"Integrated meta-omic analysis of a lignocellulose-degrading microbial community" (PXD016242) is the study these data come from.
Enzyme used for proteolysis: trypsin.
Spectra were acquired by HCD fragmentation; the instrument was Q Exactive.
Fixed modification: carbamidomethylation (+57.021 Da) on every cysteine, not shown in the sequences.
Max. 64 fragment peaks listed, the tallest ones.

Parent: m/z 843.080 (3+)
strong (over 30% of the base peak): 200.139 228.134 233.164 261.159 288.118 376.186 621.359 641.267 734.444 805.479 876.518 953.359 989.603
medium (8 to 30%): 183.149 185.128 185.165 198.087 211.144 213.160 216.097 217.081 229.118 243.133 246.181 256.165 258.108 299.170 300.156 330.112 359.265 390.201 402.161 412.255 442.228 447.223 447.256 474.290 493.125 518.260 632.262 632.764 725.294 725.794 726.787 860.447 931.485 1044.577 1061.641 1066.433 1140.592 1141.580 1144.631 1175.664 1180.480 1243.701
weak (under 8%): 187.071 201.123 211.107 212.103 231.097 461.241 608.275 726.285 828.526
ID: FIEAM[Oxidation]DDDINTADAIAAIFDIVK [firm]
Modified residues: oxidation on M5
Monoisotopic mass: 2526.2200 Da
Bonds covered: 16 of 22
Measured neutral mass: 2526.218 Da
What each peak is: 185.128 is internal-AI | 185.165 is internal-IV-CO | 187.071 is internal-AD | 198.087 is internal-NT-H2O | 200.139 is internal-IN-CO | 201.123 is internal-DI-CO | 213.160 is internal-IV | 216.097 is internal-NT | 228.134 is internal-IN | 229.118 is internal-DI | 233.164 is a2 | 243.133 is internal-IE | 246.181 is y2 | 256.165 is internal-AIA | 258.108 is internal-ADA | 261.159 is b2 | 288.118 is internal-TAD | 300.156 is internal-DAI | 359.265 is y3 | 376.186 is internal-IFD | 390.201 is b3 | 402.161 is internal-NTAD | 447.223 is internal-AIFD | 461.241 is b4 | 474.290 is y4 | 493.125 is internal-M[Oxidation]DDD | 608.275 is b5 | 621.359 is y5 | 734.444 is y6 | 805.479 is y7 | 876.518 is y8 | 953.359 is b8 | 989.603 is y9 | 1066.433 is b9 | 1175.664 is y11 | 1180.480 is b10